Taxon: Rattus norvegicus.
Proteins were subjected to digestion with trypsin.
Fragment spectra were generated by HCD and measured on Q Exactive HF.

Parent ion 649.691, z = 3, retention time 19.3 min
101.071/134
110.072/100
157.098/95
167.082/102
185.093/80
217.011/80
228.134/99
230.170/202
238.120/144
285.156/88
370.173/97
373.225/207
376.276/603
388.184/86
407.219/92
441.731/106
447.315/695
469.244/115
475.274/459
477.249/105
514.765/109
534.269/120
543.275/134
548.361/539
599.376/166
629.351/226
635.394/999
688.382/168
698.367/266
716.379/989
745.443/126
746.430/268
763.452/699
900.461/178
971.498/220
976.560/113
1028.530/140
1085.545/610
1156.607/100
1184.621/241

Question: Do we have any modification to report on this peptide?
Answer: Yes, as follows: a TMT 6/10/11-plex tag on the N-terminus and a TMT 6/10/11-plex tag on K17.

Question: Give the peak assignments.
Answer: 376.276 = y1; 447.315 = y2; 548.361 = y3; 635.394 = y4; 763.452 = y5; 976.560 = y8; 688.382 = y13++; 475.274 = b3; 629.351 = b5; 716.379 = b6; 900.461 = b8; 971.498 = b9; 1028.530 = b10; 1085.545 = b11; 1184.621 = b12; 745.443 = y5-H2O; 746.430 = y5-NH3; 373.225 = y5-H2O++; 698.367 = b6-H2O; 157.098 = internal GV; 167.082 = internal SP-H2O; 185.093 = internal SP; 228.134 = internal VQ; 285.156 = internal GVQ; 370.173 = internal PSAGG; 388.184 = internal QSTA; 469.244 = internal PSAGGV; 101.071 = imm. Q; 230.170 = cleaved tag

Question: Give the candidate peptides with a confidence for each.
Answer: (tmt)-TGSPGSPSAGGVQSTAK(tmt), 0.99

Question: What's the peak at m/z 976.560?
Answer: That's y8 at m/z 976.560, in other words the last 8 residues (GGVQSTAK), charge 1+.

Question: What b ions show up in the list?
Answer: b3, b5, b6, b8, b9, b10, b11 and b12.